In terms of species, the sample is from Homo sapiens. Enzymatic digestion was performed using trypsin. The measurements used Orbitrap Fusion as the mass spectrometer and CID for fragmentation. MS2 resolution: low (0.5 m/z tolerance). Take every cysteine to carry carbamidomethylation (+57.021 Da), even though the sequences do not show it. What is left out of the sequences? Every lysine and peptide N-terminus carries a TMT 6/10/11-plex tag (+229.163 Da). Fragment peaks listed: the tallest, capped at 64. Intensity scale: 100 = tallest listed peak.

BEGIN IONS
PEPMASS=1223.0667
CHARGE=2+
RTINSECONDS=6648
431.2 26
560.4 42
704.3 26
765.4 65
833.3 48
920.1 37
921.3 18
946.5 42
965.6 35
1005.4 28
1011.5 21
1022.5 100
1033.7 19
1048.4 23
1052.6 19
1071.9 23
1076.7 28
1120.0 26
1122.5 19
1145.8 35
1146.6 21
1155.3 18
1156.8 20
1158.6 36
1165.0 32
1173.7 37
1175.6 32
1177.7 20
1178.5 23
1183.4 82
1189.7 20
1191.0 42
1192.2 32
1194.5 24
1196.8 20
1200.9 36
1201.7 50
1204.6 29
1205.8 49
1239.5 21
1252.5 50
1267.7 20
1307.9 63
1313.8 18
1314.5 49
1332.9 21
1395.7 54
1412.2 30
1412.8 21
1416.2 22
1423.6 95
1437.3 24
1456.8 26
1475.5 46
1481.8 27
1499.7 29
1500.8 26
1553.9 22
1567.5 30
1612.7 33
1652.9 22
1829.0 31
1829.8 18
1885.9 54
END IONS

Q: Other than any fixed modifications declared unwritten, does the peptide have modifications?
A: None.

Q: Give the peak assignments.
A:
765.4 → y7
965.6 → y9
1022.5 → y10
1252.5 → y12
1412.8 → y13
1499.7 → y14
1612.7 → y15
1829.0 → y17
1885.9 → y18
431.2 → b2
560.4 → b3
704.3 → b5
833.3 → b6
946.5 → b7
1033.7 → b8
1423.6 → b11
1175.6 → b9-H2O
1005.4 → a8 or y10-NH3
1500.8 → y14 13C
1829.8 → y17 13C

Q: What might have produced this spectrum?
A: NSEGSELSCTEGSLTSSLDSR
How sure: 0.99

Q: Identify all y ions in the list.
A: y7, y9, y10, y12, y13, y14, y15, y17 and y18.

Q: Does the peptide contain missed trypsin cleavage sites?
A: No missed cleavages.

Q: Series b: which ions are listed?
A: b2, b3, b5, b6, b7, b8 and b11.